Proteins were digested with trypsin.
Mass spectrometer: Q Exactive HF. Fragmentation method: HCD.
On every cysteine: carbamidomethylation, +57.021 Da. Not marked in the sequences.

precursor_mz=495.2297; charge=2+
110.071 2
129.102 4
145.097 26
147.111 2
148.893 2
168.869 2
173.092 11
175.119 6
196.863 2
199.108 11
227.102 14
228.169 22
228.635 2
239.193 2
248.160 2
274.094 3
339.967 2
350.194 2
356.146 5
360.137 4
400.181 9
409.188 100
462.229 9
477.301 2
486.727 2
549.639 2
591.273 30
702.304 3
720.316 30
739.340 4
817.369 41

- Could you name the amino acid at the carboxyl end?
  Arginine (R)

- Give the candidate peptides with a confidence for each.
  TAPEEGTER [0.99]

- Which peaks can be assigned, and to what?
  145.097 [a2]; 173.092 [b2]; 175.119 [y1]; 199.108 [PE-CO internal]; 227.102 [PE internal]; 356.146 [PEE internal]; 400.181 [y7-H2O++]; 409.188 [y7++]; 462.229 [y4]; 591.273 [y5]; 702.304 [y6-H2O]; 720.316 [y6]; 817.369 [y7]

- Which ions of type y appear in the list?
  y1, y4, y5, y6 and y7.

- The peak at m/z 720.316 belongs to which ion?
  The ion y6 accounts for m/z 720.316: the last 6 residues (EEGTER), charge 1+.

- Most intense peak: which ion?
  mz=409.188; ion=y7++; description=the last 7 residues (PEEGTER), charge 2+

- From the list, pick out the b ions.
  b2.